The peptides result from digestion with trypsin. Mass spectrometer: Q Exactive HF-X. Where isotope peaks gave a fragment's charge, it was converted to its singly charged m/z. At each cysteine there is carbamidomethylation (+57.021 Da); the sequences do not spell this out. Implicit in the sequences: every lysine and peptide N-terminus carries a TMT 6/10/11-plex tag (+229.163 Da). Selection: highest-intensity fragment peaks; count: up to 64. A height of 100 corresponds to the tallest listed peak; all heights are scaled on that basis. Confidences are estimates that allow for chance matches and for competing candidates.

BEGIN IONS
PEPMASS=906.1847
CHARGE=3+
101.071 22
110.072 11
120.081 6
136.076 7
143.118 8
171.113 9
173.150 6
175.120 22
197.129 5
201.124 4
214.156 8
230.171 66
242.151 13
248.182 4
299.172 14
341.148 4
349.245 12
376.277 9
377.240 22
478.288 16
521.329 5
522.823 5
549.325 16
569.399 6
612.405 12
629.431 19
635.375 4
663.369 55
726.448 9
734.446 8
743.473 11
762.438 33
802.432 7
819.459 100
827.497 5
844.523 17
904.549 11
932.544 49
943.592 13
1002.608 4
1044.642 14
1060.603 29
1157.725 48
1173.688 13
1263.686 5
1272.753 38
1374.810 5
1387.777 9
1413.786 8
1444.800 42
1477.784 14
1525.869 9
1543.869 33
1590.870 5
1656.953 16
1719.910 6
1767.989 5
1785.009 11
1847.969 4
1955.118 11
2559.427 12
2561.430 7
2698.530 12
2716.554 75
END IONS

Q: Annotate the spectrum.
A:
m/z 175.12: y1
m/z 629.43: y3
m/z 743.47: y4
m/z 844.52: y5
m/z 943.59: y6
m/z 1044.64: y7
m/z 522.82: y7++
m/z 1157.73: y8
m/z 1387.78: y10
m/z 1543.87: y12
m/z 1656.95: y13
m/z 1785.01: y14
m/z 1955.12: y16
m/z 377.24: b1
m/z 478.29: b2
m/z 549.33: b3
m/z 663.37: b4
m/z 762.44: b5
m/z 819.46: b6
m/z 932.54: b7
m/z 1060.60: b8
m/z 1173.69: b9
m/z 1272.75: b10
m/z 1444.80: b12
m/z 612.41: y3-NH3
m/z 726.45: y4-NH3
m/z 827.50: y5-NH3
m/z 1525.87: y12-H2O
m/z 1767.99: y14-NH3
m/z 802.43: b6-NH3
m/z 349.25: a1
m/z 521.33: a3
m/z 635.38: a4
m/z 734.45: a5
m/z 904.55: a7
m/z 2716.55: p
m/z 143.12: internal GI-CO
m/z 171.11: internal GI
m/z 201.12: internal TV
m/z 214.16: internal IQ-CO
m/z 242.15: internal IQ
m/z 299.17: internal GIQ
m/z 101.07: immonium Q
m/z 120.08: immonium F
m/z 230.17: tag ion

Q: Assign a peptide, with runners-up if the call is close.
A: FTANVGIQIVGDDLTVTNPKR, very strong

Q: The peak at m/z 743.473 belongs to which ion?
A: What appears at m/z 743.473 is y4, namely the last 4 residues (NPKR), charge 1+.

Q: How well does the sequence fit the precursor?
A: Computed m/z 906.1848, giving -0.1 ppm error.

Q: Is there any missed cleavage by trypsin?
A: The peptide has 1, after K20.